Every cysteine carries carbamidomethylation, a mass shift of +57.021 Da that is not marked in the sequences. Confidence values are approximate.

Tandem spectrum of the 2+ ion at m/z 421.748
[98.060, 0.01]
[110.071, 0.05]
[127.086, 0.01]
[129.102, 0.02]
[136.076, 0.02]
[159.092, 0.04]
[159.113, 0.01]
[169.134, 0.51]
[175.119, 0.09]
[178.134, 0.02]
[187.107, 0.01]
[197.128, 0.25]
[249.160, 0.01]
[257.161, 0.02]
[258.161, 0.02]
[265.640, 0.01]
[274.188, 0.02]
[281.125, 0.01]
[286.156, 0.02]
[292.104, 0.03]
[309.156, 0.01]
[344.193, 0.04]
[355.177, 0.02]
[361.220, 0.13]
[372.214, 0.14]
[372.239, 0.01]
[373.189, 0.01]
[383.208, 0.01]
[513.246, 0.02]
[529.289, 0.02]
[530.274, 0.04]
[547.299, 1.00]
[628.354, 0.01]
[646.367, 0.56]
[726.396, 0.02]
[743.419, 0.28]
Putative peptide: VPVWSVR - 99%
Elemental formula: C40H63N11O9 | Monoisotopic mass: 841.4810 Da | Explained intensity: 93% | Backbone bonds with an ion: 6 of 6 | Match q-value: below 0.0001 | Species: Flavobacterium johnsoniae
Identified fragments: immonium W 159.092 | int SV-CO 159.113 | a(2) 169.134 | y(1) 175.119 | int SV 187.107 | b(2) 197.128 | y(2)-NH3 257.161 | int VW-CO 258.161 | y(4)-NH3²⁺ 265.640 | y(2) 274.188 | int VW 286.156 | y(3)-NH3 344.193 | int VWS-H2O 355.177 | y(3) 361.220 | y(6)²⁺ 372.214 | int VWS 373.189 | int PVW 383.208 | y(4)-H2O 529.289 | y(4)-NH3 530.274 | y(4) 547.299 | y(5)-H2O 628.354 | y(5) 646.367 | y(6)-NH3 726.396 | y(6) 743.419

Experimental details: Source species: Flavobacterium johnsoniae UW101. Recorded for this sample: strain: UW101; extract: SDS-PAGE gel bands, trypsin digest. Digestion was done with trypsin. Tandem mass spectra were obtained on Orbitrap Fusion Lumos.